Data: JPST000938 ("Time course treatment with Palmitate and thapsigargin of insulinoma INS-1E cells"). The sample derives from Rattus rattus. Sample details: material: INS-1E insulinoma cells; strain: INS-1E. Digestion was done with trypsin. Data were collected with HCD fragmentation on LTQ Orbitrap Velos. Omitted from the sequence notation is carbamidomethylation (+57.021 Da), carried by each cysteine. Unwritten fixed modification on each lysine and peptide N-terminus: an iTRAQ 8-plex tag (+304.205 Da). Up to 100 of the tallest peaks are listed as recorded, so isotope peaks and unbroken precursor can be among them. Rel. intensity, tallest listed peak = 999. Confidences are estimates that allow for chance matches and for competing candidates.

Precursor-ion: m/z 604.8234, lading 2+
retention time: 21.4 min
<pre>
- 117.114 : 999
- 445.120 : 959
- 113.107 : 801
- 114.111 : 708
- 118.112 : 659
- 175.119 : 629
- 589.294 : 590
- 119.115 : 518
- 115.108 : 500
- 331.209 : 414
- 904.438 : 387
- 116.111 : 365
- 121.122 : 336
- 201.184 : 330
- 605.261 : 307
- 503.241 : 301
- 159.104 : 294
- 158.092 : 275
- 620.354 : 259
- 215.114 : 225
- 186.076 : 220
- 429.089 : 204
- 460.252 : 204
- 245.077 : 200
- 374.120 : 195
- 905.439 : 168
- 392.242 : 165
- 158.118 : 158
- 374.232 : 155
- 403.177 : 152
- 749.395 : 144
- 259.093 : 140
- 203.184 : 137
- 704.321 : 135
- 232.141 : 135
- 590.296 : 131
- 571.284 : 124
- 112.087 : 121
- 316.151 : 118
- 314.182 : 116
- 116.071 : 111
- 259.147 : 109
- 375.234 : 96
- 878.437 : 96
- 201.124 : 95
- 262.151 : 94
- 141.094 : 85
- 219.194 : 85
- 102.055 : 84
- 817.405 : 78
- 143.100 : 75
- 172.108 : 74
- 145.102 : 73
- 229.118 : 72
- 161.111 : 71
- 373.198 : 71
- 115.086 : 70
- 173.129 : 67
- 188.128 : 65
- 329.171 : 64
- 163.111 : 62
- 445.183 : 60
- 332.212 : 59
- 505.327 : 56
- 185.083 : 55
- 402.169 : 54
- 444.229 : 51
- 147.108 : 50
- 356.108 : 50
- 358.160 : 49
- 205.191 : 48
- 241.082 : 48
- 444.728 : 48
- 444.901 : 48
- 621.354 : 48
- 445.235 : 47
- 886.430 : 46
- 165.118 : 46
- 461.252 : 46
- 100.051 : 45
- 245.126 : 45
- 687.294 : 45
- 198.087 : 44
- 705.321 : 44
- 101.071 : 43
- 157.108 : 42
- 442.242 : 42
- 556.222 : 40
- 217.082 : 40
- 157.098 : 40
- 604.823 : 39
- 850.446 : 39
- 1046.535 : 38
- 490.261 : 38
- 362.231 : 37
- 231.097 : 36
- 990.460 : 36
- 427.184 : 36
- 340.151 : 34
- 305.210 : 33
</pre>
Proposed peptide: SLDEEVGR, 99%
Modified residues: only the fixed ones
Elemental formula: C43[13C]7H85N14[15N]O19
Monoisotopic mass: 1207.6351 Da
Precursor error: -2.4 ppm
Protein: Envoplakin (Evpl, A6HKV2)
Protein positions: 1394-1401
Precursor neutral mass: 1207.632 Da
Peaks accounted for: immonium E = 102.055 | immonium R-NH3 = 112.087 | reporter = 113.107 | reporter = 114.111 | reporter = 115.108 | reporter = 116.111 | reporter = 117.114 | reporter = 118.112 | reporter = 119.115 | reporter = 121.122 | y1-H2O = 157.108 | y1-NH3 = 158.092 | y1 = 175.119 | y2-NH3 = 215.114 | y2 = 232.141 | cleaved tag = 305.210 | y3-NH3 = 314.182 | y3 = 331.209 | y3 13C = 332.212 | internal LDE-H2O = 340.151 | internal DEE-H2O = 356.108 | internal LDE = 358.160 | internal DEE = 374.120 | b1 = 392.242 | y4-H2O = 442.242 | y4 = 460.252 | y4 13C = 461.252 | b2 = 505.327 | y5-H2O = 571.284 | y5 = 589.294 | y5 13C = 590.296 | precursor²⁺ = 604.823 | b3 = 620.354 | b3 13C = 621.354 | y6-NH3 = 687.294 | y6 = 704.321 | y6 13C = 705.321 | b4 = 749.395 | y7 = 817.405 | a5 = 850.446 | b5 = 878.437